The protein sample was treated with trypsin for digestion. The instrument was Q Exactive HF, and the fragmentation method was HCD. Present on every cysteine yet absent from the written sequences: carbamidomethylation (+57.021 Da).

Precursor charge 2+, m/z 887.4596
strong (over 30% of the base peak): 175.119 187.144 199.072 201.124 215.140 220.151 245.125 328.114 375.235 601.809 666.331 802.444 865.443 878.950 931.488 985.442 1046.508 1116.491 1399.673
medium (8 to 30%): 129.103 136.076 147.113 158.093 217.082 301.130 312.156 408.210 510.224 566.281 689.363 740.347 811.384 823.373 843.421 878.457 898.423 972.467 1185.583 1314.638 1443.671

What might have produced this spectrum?
1. TLVEERDEINAEISR 99%

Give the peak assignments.
187.144 = a2, 215.140 = b2, 175.119 = y1, 666.331 = y11^2, 375.235 = y3, 1399.673 = b12, 931.488 = y8, 878.950 = precursor-NH3^2, 1046.508 = y9, 601.809 = y10^2, 802.444 = y7, 201.124 = internal IS, 245.125 = y2-NH3, 878.457 = precursor-H2O^2, 972.467 = b8, 1443.671 = y12-NH3, 843.421 = b7, 689.363 = y6, 158.093 = y1-NH3, 1185.583 = y10-NH3, 1314.638 = y11-NH3

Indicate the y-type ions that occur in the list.
y1, y3, y6, y7, y8, y9, y10 and y11.

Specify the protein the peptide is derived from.
Eisosome protein 1 (EIS1, Q05050), residues 557 to 571.

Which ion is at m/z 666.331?
m/z 666.331 represents y11^2, namely the last 11 residues (ERDEINAEISR), charge 2+.

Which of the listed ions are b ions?
b2, b7, b8 and b12.